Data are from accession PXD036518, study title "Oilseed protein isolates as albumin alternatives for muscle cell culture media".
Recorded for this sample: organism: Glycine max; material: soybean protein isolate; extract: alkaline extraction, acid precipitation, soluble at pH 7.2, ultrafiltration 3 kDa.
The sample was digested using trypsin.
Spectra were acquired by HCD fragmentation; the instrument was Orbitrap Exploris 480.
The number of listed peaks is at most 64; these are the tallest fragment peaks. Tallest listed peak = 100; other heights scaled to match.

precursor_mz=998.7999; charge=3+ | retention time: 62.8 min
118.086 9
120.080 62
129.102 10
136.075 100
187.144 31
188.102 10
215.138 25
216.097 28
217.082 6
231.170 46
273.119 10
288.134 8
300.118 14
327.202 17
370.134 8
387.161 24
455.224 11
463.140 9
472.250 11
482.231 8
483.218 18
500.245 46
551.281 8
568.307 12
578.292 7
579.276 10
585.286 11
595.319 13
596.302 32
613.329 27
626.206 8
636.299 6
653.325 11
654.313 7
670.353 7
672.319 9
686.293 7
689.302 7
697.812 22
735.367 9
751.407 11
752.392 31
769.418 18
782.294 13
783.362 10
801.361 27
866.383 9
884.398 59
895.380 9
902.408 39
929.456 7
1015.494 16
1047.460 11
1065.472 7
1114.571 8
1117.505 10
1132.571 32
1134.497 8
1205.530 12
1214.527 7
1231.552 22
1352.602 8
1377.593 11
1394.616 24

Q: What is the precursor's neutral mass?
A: Neutral mass = 3 × (m/z − 1.00728) = 2993.378 Da.

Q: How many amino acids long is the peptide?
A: Length: 27 residues.

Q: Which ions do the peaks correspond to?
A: 118.086 = y1 | 120.080 = F immonium | 136.075 = Y immonium | 187.144 = int. TL-CO | 188.102 = a2 | 215.138 = int. TL | 216.097 = b2 | 217.082 = int. ES | 231.170 = y2 | 273.119 = b3 | 327.202 = int. PTK | 370.134 = b4-NH3 | 387.161 = b4 | 463.140 = int. C[Carbamidomethyl]GMN | 472.250 = a5 | 482.231 = b5-H2O | 483.218 = b5-NH3 | 500.245 = b5 | 585.286 = int. PTKEE | 595.319 = b6-H2O | 596.302 = b6-NH3 | 613.329 = b6 | 653.325 = b7-NH3 | 670.353 = b7 | 672.319 = int. PTKEES | 751.407 = b8-H2O | 752.392 = b8-NH3 | 769.418 = b8 | 929.456 = b9 | 1117.505 = b11 | 1132.571 = y10 | 1214.527 = b12-NH3 | 1231.552 = b12 | 1377.593 = b13-NH3 | 1394.616 = b13

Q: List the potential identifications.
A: NTGNLLGVC[Carbamidomethyl]GMNYFASYPTKEESETLV
Est. probability: 0.99

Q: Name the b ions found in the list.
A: b2, b3, b4, b5, b6, b7, b8, b9, b11, b12 and b13.

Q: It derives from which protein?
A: P34 probable thiol protease (P22895, Glycine max), residues 338 to 364 (other genes whose proteins hold it: 1).

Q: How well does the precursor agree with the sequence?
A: Theoretical m/z = 998.8002, thus error = -0.3 ppm.